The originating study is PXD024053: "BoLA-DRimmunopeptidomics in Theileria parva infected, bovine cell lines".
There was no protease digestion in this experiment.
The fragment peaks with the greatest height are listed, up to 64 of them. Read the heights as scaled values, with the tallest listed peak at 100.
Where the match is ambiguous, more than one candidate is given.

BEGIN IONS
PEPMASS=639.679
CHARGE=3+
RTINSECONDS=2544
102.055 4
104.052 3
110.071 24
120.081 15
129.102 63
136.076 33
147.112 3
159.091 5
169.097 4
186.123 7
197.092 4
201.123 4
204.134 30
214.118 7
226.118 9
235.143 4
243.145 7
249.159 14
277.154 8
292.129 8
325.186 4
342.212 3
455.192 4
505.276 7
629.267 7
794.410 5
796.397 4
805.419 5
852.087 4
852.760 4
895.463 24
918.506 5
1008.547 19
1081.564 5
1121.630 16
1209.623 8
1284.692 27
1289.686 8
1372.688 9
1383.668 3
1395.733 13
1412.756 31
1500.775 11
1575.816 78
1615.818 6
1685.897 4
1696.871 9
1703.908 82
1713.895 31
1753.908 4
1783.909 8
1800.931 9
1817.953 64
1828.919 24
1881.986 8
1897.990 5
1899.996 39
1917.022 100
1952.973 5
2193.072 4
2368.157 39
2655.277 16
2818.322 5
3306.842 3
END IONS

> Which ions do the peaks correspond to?
129.102 [y1-18], 136.076 [imm(Y)], 147.112 [y1], 186.123 [a2], 197.092 [b2-17], 204.134 [y2], 214.118 [b2], 243.145 [int. NK], 249.159 [int. YL-28], 277.154 [int. YL], 292.129 [int. YQ], 325.186 [b3-17], 342.212 [b3], 455.192 [int. YQY], 505.276 [b4], 794.410 [y7], 796.397 [b6], 895.463 [y8], 1008.547 [y9], 1121.630 [y10], 1284.692 [y11], 1395.733 [y12-17], 1412.756 [y12], 1575.816 [y13], 1685.897 [y14-18], 1696.871 [b14-17], 1703.908 [y14], 1713.895 [b14], 1800.931 [y15-17], 1817.953 [y15], 1917.022 [parent]

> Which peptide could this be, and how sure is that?
1. VNKYQYLLTGRVYDGK [secure]

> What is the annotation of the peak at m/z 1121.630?
Assignment for m/z 1121.630: y10, i.e. the last 10 residues (LLTGRVYDGK), charge 1+.

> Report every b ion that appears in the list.
b2, b3, b4, b6 and b14.

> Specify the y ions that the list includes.
y1, y2, y7, y8, y9, y10, y11, y12, y13, y14 and y15.